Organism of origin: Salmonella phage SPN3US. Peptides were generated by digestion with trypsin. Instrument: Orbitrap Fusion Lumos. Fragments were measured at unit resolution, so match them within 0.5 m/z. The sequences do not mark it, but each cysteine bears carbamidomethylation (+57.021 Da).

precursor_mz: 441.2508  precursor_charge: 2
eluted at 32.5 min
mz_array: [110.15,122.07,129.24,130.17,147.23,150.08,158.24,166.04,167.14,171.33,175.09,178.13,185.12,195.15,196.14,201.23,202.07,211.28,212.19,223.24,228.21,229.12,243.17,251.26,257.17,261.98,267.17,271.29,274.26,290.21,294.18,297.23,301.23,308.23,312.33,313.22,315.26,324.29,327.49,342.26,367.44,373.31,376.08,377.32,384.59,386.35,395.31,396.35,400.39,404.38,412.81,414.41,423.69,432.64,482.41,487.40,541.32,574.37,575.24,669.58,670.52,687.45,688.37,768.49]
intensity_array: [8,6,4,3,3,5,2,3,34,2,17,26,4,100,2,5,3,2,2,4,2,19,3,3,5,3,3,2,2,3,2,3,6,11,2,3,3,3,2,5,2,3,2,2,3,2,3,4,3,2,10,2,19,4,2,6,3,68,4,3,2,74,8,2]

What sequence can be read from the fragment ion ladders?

From precursor m/z 441.2508 and charge 2+, the neutral mass comes to 880.487 Da.

The y ions, taken from the C-terminus, build up from water plus a proton (19.018):
y1 175.09: +156.07 = R
y2 274.26: +99.17 = V
y3 373.31: +99.05 = V
y4 487.40: +114.09 = N
y5 574.37: +86.97 = S
y6 687.45: +113.08 = L/I
Between the last y ion and the whole peptide (MH+): 194.04 = maybe G + H, or P + P; order not shown

b ions: N-terminus first, starting mass one proton (1.007):
b2 195.15: +194.14 = maybe G + H, or P + P; order not shown
b3 308.23: +113.08 = L/I
b4 395.31: +87.08 = S

From these steps alone: <gap 194.14>LSNVVR. I and L are not distinguished.

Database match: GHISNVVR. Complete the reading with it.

194.14 = GH (calculated 194.080)
Its calculated mass is 880.488 Da, and the precursor gives 880.487.

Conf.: high
Peak labels: 110.15 [immonium H] | 167.14 [a2] | 175.09 [y1] | 195.15 [b2] | 257.17 [y2-NH3] | 274.26 [y2] | 290.21 [b3-H2O] | 308.23 [b3] | 373.31 [y3] | 395.31 [b4] | 412.81 [y7²⁺] | 487.40 [y4] | 574.37 [y5] | 575.24 [y5 M+1] | 687.45 [y6] | 688.37 [y6 M+1]